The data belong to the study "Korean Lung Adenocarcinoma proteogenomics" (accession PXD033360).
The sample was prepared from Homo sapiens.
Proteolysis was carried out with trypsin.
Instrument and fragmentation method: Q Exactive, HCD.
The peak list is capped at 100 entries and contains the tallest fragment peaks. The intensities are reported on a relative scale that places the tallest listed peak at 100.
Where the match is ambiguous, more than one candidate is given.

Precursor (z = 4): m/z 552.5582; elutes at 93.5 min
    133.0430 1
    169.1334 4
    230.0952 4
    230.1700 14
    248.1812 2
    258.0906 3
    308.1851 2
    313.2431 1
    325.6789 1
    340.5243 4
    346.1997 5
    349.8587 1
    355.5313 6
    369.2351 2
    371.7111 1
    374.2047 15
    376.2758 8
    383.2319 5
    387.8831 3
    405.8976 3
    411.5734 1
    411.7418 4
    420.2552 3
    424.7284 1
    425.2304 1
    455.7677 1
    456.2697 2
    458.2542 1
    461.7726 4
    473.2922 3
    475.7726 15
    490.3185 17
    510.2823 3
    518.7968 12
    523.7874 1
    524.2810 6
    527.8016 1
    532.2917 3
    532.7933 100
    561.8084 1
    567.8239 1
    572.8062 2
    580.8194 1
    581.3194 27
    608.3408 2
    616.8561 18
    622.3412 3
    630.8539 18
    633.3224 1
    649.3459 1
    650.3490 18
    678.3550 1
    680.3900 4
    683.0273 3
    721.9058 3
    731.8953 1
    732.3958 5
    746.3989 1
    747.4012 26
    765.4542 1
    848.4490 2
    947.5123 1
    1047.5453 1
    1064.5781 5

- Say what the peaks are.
  m/z 133.0430: imm C(cam)
m/z 230.0952: internal-PC(cam)-28
m/z 230.1700: tag ion
m/z 258.0906: internal-PC(cam)
m/z 325.6789: y3^2
m/z 355.5313: b7^3
m/z 374.2047: y4^2
m/z 376.2758: y1
m/z 383.2319: b4^2
m/z 387.8831: b8^3
m/z 411.7418: b5^2
m/z 424.7284: y5^2
m/z 425.2304: y5^2 M+1
m/z 473.2922: y2-17
m/z 475.7726: b6^2
m/z 490.3185: y2
m/z 524.2810: b7-17^2
m/z 532.7933: b7^2
m/z 572.8062: b8-17^2
m/z 581.3194: b8^2
m/z 622.3412: b9-17^2
m/z 630.8539: b9^2
m/z 633.3224: y3-17
m/z 650.3490: y3
m/z 680.3900: b10^2
m/z 721.9058: b11-18^2
m/z 747.4012: y4
m/z 765.4542: b4
m/z 848.4490: y5
m/z 947.5123: y6
m/z 1047.5453: b7-17
m/z 1064.5781: b7

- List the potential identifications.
  (tmt)-RELHGQNPVVTPC(cam)NK(tmt), very high